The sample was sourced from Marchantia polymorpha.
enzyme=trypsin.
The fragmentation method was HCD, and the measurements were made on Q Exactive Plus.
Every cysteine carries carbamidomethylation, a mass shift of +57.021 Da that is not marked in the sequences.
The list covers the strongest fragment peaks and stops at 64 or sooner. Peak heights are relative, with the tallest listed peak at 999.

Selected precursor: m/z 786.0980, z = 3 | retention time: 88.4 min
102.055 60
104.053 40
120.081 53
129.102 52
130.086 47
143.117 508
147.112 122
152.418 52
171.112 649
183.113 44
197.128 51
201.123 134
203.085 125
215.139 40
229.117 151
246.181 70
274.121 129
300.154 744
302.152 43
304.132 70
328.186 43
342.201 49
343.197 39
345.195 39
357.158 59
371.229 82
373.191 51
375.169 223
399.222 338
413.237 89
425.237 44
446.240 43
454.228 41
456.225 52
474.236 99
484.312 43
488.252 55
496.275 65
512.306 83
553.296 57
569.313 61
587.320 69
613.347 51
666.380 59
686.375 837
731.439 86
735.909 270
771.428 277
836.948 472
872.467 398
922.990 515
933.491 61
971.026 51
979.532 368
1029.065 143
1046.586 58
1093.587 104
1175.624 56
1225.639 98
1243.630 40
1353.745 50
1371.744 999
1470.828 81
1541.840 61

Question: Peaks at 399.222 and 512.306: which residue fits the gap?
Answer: For a gap of 113.084, the match is leucine or isoleucine (L/I), with residue mass 113.084.

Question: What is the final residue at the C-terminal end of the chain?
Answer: That is lysine (K).

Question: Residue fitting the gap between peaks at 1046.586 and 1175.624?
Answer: The gap equals 129.038 and corresponds to glutamate (E), which has a residue mass of 129.043.

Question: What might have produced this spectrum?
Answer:
* AVEVLTAMAVPVELSDRESLVK (confidence 99%)

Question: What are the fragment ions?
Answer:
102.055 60 immonium E
104.053 40 immonium M
120.081 53 unknown
129.102 52 y1-H2O
130.086 47 y1-NH3
143.117 508 a2
147.112 122 y1
152.418 52 unknown
171.112 649 b2
183.113 44 int. LS-H2O
197.128 51 int. VP
201.123 134 int. LS
203.085 125 int. AM
215.139 40 y4-NH3++
229.117 151 int. VE
246.181 70 y2
274.121 129 int. AMA
300.154 744 b3
302.152 43 int. MAV
304.132 70 int. TAM
328.186 43 int. VEV
342.201 49 int. EVL
343.197 39 unknown
345.195 39 unknown
357.158 59 unknown
371.229 82 a4
373.191 51 int. AMAV
375.169 223 int. TAMA
399.222 338 b4
413.237 89 unknown
425.237 44 int. VPVE
446.240 43 unknown
454.228 41 unknown
456.225 52 unknown
474.236 99 unknown
484.312 43 a5
488.252 55 unknown
496.275 65 unknown
512.306 83 b5
553.296 57 unknown
569.313 61 unknown
587.320 69 unknown
613.347 51 b6
666.380 59 b7-H2O
686.375 837 y12++
731.439 86 y6
735.909 270 y13++
771.428 277 y14++
836.948 472 y15++
872.467 398 y16++
922.990 515 y17++
933.491 61 y8
971.026 51 y18-NH3++
979.532 368 y18++
1029.065 143 y19++
1046.586 58 y9
1093.587 104 y20++
1175.624 56 y10
1225.639 98 unknown
1243.630 40 unknown
1353.745 50 y12-H2O
1371.744 999 y12
1470.828 81 unknown
1541.840 61 y14

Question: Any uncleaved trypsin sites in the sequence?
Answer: Cleavage did not occur after R17; the total is 1.

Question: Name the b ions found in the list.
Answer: b2, b3, b4, b5 and b6.